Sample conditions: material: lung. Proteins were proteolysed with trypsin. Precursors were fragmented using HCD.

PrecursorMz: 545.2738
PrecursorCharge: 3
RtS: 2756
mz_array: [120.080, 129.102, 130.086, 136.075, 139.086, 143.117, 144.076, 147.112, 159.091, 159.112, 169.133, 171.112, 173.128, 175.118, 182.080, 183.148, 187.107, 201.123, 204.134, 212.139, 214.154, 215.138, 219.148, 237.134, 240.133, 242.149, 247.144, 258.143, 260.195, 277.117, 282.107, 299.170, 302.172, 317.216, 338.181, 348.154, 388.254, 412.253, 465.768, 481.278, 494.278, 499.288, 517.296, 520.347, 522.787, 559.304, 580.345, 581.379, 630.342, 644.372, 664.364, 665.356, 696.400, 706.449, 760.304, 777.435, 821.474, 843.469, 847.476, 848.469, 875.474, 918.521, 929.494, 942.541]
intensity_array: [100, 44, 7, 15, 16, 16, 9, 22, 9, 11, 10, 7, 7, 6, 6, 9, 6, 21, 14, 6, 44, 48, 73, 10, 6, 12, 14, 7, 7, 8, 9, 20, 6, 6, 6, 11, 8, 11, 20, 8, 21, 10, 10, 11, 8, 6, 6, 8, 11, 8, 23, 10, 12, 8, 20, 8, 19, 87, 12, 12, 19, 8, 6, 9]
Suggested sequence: VHTFC(+57.02)DPLFEAIGK - 99%
Formula: C75H112N18O21S; Monoisotopic mass: 1632.7970 Da; Precursor mass error: +1.6 ppm; Intensity explained: 31%; Bond coverage: 9 of 13; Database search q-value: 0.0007; Residues the ladder does not order: V1-H2, F4-D6, P7-L8
Interpreted peaks:
| m/z | ion |
|---|---|
| 120.080 | immonium F |
| 129.102 | y1-H2O |
| 664.364 | y6 |
| 147.112 | y1 |
| 760.304 | b6 |
| 204.134 | y2 |
| 242.149 | AIG internal |
| 348.154 | FEA internal |
| 159.112 | y3²⁺ |
| 517.296 | y5 |
| 237.134 | b2 |
| 499.288 | y5-H2O |
| 388.254 | y4 |
| 130.086 | y1-NH3 |
| 317.216 | y3 |
| 187.107 | y2-NH3 |
| 338.181 | b3 |